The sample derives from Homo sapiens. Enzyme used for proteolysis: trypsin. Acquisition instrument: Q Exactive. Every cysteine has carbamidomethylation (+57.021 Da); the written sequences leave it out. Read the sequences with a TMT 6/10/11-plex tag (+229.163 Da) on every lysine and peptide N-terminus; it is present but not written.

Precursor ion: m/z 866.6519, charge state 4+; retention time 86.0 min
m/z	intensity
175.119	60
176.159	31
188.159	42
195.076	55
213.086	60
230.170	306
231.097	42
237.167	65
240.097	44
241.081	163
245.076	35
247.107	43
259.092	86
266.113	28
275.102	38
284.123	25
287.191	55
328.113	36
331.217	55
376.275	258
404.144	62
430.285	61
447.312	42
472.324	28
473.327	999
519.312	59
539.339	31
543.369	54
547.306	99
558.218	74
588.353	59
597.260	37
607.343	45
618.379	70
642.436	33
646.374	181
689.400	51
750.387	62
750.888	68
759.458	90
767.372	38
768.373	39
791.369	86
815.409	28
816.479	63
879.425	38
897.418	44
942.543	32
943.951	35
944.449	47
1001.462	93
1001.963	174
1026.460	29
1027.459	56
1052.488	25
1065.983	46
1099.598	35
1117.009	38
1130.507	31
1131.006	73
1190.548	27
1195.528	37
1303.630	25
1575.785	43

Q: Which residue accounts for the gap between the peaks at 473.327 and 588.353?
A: The gap is 115.026, which matches aspartate (D), residue mass 115.027.

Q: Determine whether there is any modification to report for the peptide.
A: None.

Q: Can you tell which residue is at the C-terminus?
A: K (lysine).

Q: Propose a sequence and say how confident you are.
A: GPYVLGPADREDEEEDEEEEEQTDPK
Estimated probability: 99%
Competing matches: -

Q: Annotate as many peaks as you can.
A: y2 at 473.33, whole tag at 230.17, y1 at 376.28, b4 at 646.37, b16++ iso1 at 1001.96, int(EE-H2O) at 241.08, b3 at 547.31, b16++ at 1001.46, b5 at 759.46, int(EE) at 259.09, b18++ iso1 at 1131.01, a4 at 618.38, b12++ iso1 at 750.89, y2++ at 237.17, b6 at 816.48, b12++ at 750.39, int(DP) at 213.09, a3 at 519.31, y3 at 588.35, y24+++ at 1027.46, b1 at 287.19, y4 at 689.40, b15++ iso1 at 944.45, b17++ at 1065.98, int(EE-CO) at 231.10, b14++ at 879.43, b15++ at 943.95, int(ED) at 245.08, b9 at 1099.60, b18++ at 1130.51, int(PAD) at 284.12

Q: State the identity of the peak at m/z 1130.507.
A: Peak m/z 1130.507 -> b18++: the first 18 residues (GPYVLGPADREDEEEDEE), charge 2+.

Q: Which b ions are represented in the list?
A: b1, b3, b4, b5, b6, b9, b12, b14, b15, b16, b17 and b18.

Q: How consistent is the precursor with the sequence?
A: Theoretical m/z 866.6533; mass error -1.6 ppm.

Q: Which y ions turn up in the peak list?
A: y1, y2, y3, y4 and y24.